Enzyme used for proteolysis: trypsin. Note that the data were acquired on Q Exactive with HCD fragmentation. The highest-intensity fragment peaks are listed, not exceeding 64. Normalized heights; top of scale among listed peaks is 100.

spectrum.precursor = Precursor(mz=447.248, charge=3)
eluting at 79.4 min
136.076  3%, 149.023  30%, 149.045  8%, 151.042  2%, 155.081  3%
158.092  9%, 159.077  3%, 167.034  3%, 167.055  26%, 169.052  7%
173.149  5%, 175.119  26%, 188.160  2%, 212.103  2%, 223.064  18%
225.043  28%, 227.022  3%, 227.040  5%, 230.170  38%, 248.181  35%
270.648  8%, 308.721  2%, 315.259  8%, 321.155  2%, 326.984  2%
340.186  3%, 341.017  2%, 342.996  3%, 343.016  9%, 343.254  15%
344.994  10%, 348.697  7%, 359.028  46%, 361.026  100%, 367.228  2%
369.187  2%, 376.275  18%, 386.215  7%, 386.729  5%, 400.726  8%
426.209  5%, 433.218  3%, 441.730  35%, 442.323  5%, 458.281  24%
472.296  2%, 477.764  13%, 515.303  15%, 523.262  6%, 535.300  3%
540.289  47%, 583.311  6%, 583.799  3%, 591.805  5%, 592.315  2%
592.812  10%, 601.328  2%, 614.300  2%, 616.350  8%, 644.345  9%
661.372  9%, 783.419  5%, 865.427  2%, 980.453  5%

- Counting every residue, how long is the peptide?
  10 residues long.

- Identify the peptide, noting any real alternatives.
  - [TMT6plex]-LDGERPGPNR (0.99)

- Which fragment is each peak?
  y1-17 158.092
y1 175.119
intact tag 230.170
y5^2+ 270.648
a1 315.259
y6-17^2+ 340.186
b1 343.254
y6^2+ 348.697
y3-17 369.187
y3 386.215
b5^2+ 400.726
y4-17 426.209
y8-17^2+ 433.218
y8^2+ 441.730
b2 458.281
b7^2+ 477.764
b3 515.303
y5-17 523.262
y5 540.289
b9^2+ 583.311
a4 616.350
b4 644.345
b5-17 783.419
y8-17 865.427
y9-17 980.453